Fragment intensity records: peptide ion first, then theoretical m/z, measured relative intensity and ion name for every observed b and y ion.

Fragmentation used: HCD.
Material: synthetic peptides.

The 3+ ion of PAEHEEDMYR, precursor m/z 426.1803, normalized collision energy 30
<pre>
169.0972(10%) "b2"
175.1190(27%) "y1"
218.1030(21%) "b4²⁺"
235.1150(3%) "y3²⁺"
282.6243(26%) "b5²⁺"
292.6285(2%) "y4²⁺"
298.1397(11%) "b3"
338.1823(28%) "y2"
347.1456(14%) "b6²⁺"
404.6590(18%) "b7²⁺"
435.1987(30%) "b4"
469.2228(51%) "y3"
490.2005(100%) "y7²⁺"
554.7219(14%) "y8²⁺"
564.2413(7%) "b5"
584.2497(60%) "y4"
590.2404(75%) "y9²⁺"
713.2923(53%) "y5"
808.3108(4%) "b7"
842.3349(52%) "y6"
979.3938(9%) "y7"
</pre>

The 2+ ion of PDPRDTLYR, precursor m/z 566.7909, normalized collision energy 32
<pre>
175.1190(2%) "y1"
213.0870(1%) "b2"
338.1823(1%) "y2"
412.2247(1%) "y6²⁺"
451.2664(1%) "y3"
460.7511(100%) "y7²⁺"
466.2408(1%) "b4"
479.7351(1%) "b8²⁺"
518.2645(1%) "y8²⁺"
552.3140(1%) "y4"
581.2678(1%) "b5"
667.3409(1%) "y5"
795.3995(1%) "b7"
958.4629(1%) "b8"
</pre>

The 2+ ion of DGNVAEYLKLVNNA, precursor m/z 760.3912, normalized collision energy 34
<pre>
173.0557(16%) "b2"
204.0979(11%) "y2"
287.0986(100%) "b3"
318.1408(11%) "y3"
386.1670(22%) "b4"
417.2092(3%) "y4"
457.2041(8%) "b5"
530.2933(3%) "y5"
586.2467(8%) "b6"
658.3882(17%) "y6"
749.3101(6%) "b7"
771.4723(8%) "y7"
862.3941(5%) "b8"
934.5356(8%) "y8"
990.4891(1%) "b9"
1063.5782(6%) "y9"
1103.5731(8%) "b10"
1134.6154(11%) "y10"
1202.6416(3%) "b11"
1233.6837(1%) "y11"
1316.6844(1%) "b12"
</pre>

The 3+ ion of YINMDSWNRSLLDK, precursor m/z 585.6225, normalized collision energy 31
<pre>
147.1128(8%) "y1"
262.1397(12%) "y2"
277.1547(10%) "b2"
375.2238(6%) "y3"
391.1976(4%) "b3"
423.2456(1%) "y7²⁺"
488.3079(1%) "y4"
516.2853(1%) "y8²⁺"
559.8013(13%) "y9²⁺"
575.3399(1%) "y5"
617.3148(11%) "y10²⁺"
682.8350(15%) "y11²⁺"
739.8564(100%) "y12²⁺"
796.3985(18%) "y13²⁺"
845.4839(3%) "y7"
1031.5632(2%) "y8"
1118.5953(3%) "y9"
1233.6222(5%) "y10"
1364.6627(1%) "y11"
</pre>

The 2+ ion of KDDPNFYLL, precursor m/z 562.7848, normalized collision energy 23
<pre>
132.1019(35%) "y1"
244.1292(1%) "b2"
245.1860(38%) "y2"
359.1561(10%) "b3"
359.1638(10%) "b6²⁺"
408.2493(5%) "y3"
440.6954(28%) "b7²⁺"
497.2375(13%) "b8²⁺"
570.2518(7%) "b5"
717.3203(61%) "b6"
766.4134(2%) "y6"
880.3835(100%) "b7"
993.4677(69%) "b8"
</pre>

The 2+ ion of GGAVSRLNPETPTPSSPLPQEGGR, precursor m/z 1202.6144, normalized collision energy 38
<pre>
175.1190(46%) "y1"
186.0873(21%) "b3"
232.1404(11%) "y2"
285.1557(23%) "b4"
289.1619(100%) "y3"
372.1878(19%) "b5"
418.2045(18%) "y4"
528.2889(37%) "b6"
641.3729(13%) "b7"
643.3158(97%) "y6"
755.4158(68%) "b8"
756.3999(19%) "y7"
853.4526(56%) "y8"
940.4847(25%) "y9"
981.5112(67%) "b10"
1082.5588(40%) "b11"
1124.5695(64%) "y11"
1280.6593(19%) "b13"
1322.6699(63%) "y13"
1423.7175(25%) "y14"
1552.7601(20%) "y15"
1649.8130(31%) "y16"
1761.9130(12%) "b18"
1763.8558(14%) "y17"
</pre>

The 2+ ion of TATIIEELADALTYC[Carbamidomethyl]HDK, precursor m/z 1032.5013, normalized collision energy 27
<pre>
274.1397(14%) "b3"
387.2238(39%) "b4"
559.2293(29%) "y4"
722.2927(33%) "y5"
758.3931(11%) "b7"
823.3403(44%) "y6"
871.4771(11%) "b8"
936.4244(16%) "y7"
946.4589(10%) "y16²⁺"
1007.4615(34%) "y8"
1057.5411(16%) "b10"
1122.4884(54%) "y9"
1193.5255(100%) "y10"
1306.6096(45%) "y11"
1435.6522(50%) "y12"
1564.6948(46%) "y13"
1677.7788(35%) "y14"
</pre>

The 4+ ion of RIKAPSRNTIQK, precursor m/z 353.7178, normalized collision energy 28
<pre>
147.1128(16%) "y1"
199.6473(2%) "b3²⁺"
235.1659(56%) "b4²⁺"
270.1924(21%) "b2"
275.1714(8%) "y2"
283.6923(1%) "b5²⁺"
315.1822(43%) "y8³⁺"
342.2052(6%) "b9³⁺"
388.2554(2%) "y3"
398.2874(54%) "b3"
422.5861(2%) "b11³⁺"
423.7432(25%) "y7²⁺"
462.2803(3%) "b8²⁺"
469.3245(14%) "b4"
472.2696(100%) "y8²⁺"
489.3031(1%) "y4"
507.7882(17%) "y9²⁺"
512.8041(18%) "b9²⁺"
569.3462(9%) "b10²⁺"
603.3461(1%) "y5"
846.4792(4%) "y7"
</pre>

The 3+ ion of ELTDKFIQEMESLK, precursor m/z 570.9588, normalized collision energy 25
<pre>
147.1128(6%) "y1"
243.1339(9%) "b2"
260.1969(4%) "y2"
304.1596(3%) "y5²⁺"
347.2289(11%) "y3"
367.6896(1%) "b6²⁺"
368.6809(1%) "y6²⁺"
432.7102(13%) "y7²⁺"
476.2715(17%) "y4"
489.2522(4%) "y8²⁺"
562.7864(1%) "y9²⁺"
607.3120(33%) "y5"
626.8339(14%) "y10²⁺"
684.3474(25%) "y11²⁺"
734.3719(4%) "b6"
734.8712(100%) "y12²⁺"
736.3546(68%) "y6"
791.4133(7%) "y13²⁺"
864.4131(41%) "y7"
977.4972(5%) "y8"
1124.5657(4%) "y9"
</pre>

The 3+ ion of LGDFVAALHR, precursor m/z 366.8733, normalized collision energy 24
<pre>
156.5926(1%) "y2²⁺"
171.1128(10%) "b2"
175.1190(11%) "y1"
213.1346(3%) "y3²⁺"
248.6532(4%) "y4²⁺"
284.1717(9%) "y5²⁺"
286.1397(8%) "b3"
312.1779(16%) "y2"
333.7059(10%) "y6²⁺"
407.2401(12%) "y7²⁺"
425.2619(21%) "y3"
433.2082(4%) "b4"
464.7536(7%) "y8²⁺"
493.2643(28%) "y9²⁺"
496.2990(42%) "y4"
532.2766(3%) "b5"
567.3362(100%) "y5"
603.3137(2%) "b6"
666.4045(25%) "y6"
674.3508(1%) "b7"
813.4730(3%) "y7"
</pre>

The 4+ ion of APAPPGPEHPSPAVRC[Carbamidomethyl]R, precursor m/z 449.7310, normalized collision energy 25
<pre>
169.0972(20%) "b2"
240.1343(7%) "b3"
314.8361(3%) "y8³⁺"
337.1870(1%) "b4"
360.5224(1%) "y9³⁺"
379.7081(1%) "y6²⁺"
423.2242(1%) "y7²⁺"
427.7114(1%) "b9²⁺"
435.8875(1%) "y11³⁺"
454.8947(2%) "y12³⁺"
471.7505(12%) "y8²⁺"
487.2456(29%) "y13³⁺"
491.2507(1%) "y3"
519.5966(100%) "y14³⁺"
540.2800(2%) "y9²⁺"
543.2756(21%) "y15³⁺"
568.2802(2%) "b12²⁺"
575.6265(2%) "y16³⁺"
653.3277(2%) "y11²⁺"
653.3329(2%) "b14²⁺"
681.8384(3%) "y12²⁺"
717.3566(1%) "b8"
730.3648(22%) "y13²⁺"
778.8912(1%) "y14²⁺"
</pre>